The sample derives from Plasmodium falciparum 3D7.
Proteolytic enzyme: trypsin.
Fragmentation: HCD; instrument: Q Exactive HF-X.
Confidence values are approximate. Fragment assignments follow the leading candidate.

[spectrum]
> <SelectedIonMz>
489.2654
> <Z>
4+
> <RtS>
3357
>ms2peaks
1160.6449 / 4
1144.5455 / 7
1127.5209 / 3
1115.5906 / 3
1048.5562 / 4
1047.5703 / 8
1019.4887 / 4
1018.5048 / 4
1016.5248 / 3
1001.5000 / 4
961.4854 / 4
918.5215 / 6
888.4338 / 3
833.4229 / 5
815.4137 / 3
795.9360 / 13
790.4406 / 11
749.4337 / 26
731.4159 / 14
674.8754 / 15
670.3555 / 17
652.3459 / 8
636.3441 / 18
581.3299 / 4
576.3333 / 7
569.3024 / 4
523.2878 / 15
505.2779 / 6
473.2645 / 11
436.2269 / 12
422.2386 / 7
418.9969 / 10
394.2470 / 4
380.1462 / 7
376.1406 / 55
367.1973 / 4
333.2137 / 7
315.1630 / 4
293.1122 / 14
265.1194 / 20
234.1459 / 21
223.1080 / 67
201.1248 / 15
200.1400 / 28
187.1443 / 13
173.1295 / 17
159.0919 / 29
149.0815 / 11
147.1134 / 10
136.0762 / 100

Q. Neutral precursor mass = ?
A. The value is 1953.032 Da, the product of (m/z − 1.00728) and 4.

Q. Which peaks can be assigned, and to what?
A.
m/z 147.11: y1 +K
m/z 234.15: y2 +S
m/z 333.21: y3 +V
m/z 576.33: y5 +DK
m/z 790.44: y7 +DV
m/z 918.52: y8 +K
m/z 1047.57: y9 +E
m/z 1160.64: y10 +L
m/z 674.88: y12^2+ +ST
m/z 731.42: y13^2+ +I
m/z 795.94: y14^2+ +E
m/z 201.12: b2 +LS
m/z 1018.50: b9-H2O
m/z 173.13: a2
m/z 380.15: internal SYE
m/z 136.08: Imm-Y

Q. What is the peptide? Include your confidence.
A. LSYEISTLEKDVDKVSK
Certainty: confident

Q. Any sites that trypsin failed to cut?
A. 2 altogether: after K10 and K14.

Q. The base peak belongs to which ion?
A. What appears at m/z 136.0762 is Imm-Y, namely the immonium ion of tyrosine.

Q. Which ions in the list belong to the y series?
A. y1, y2, y3, y5, y7, y8, y9, y10, y12, y13 and y14.

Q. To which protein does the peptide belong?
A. Heat shock protein 101 (PF3D7_1116800, Q8IIJ8), residues 451 to 467.